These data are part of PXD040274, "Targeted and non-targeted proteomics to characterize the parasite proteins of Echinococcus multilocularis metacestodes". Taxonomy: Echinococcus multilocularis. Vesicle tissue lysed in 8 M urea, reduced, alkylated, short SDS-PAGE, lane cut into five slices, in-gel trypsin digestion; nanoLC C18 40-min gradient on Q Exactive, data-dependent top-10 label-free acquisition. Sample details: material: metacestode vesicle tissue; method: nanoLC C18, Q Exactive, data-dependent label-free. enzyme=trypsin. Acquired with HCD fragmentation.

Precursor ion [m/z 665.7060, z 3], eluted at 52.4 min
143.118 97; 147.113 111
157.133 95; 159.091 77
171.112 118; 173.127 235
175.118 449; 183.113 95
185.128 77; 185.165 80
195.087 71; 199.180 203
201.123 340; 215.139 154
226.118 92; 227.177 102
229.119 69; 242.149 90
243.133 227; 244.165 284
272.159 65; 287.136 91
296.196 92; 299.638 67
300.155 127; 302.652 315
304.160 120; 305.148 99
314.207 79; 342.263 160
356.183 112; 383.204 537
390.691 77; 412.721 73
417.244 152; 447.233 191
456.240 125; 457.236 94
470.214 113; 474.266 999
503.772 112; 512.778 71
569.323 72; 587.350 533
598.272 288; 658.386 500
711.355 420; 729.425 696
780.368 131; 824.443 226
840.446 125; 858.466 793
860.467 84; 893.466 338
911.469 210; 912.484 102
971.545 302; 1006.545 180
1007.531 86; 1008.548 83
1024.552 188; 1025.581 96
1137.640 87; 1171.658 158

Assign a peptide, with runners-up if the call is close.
{"GHFQQLISLLEAALGLER": "99%"}

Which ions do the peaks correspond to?
175.12 (y1 +R), 304.16 (y2 +E), 417.24 (y3 +L), 474.27 (y4 +G), 587.35 (y5 +L), 658.39 (y6 +A), 729.43 (y7 +A), 858.47 (y8 +E), 971.55 (y9 +L), 1171.66 (y11 +SL), 195.09 (b2 +GH), 470.21 (b4 +FQ), 598.27 (b5 +Q), 299.64 (b5^2+), 711.36 (b6 +L), 356.18 (b6^2+), 824.44 (b7 +I), 412.72 (b7^2+), 911.47 (b8 +S), 456.24 (b8^2+), 1024.55 (b9 +L), 512.78 (b9^2+), 1137.64 (b10 +L), 569.32 (b10^2+), 287.14 (y2-NH3), 457.24 (y4-NH3), 840.45 (y8-H2O), 893.47 (b8-H2O), 447.23 (b8-H2O^2+), 1006.55 (b9-H2O), 1007.53 (b9-NH3), 503.77 (b9-H2O^2+), 143.12 (internal LG-CO), 157.13 (internal AL-CO), 171.11 (internal LG), 173.13 (internal IS-CO), 183.11 (internal IS-H2O), 185.13 (internal AL), 199.18 (internal LI-CO), 201.12 (internal IS), 215.14 (internal LE-CO), 227.18 (internal LI), 242.15 (internal QL), 243.13 (internal LE), 296.20 (internal LIS-H2O), 300.16 (internal GLE), 314.21 (internal LIS)

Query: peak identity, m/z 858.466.
The ion observed at m/z 858.466 is y8. It represents the last 8 residues (EAALGLER), charge 1+.

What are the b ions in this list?
b2, b4, b5, b6, b7, b8, b9 and b10.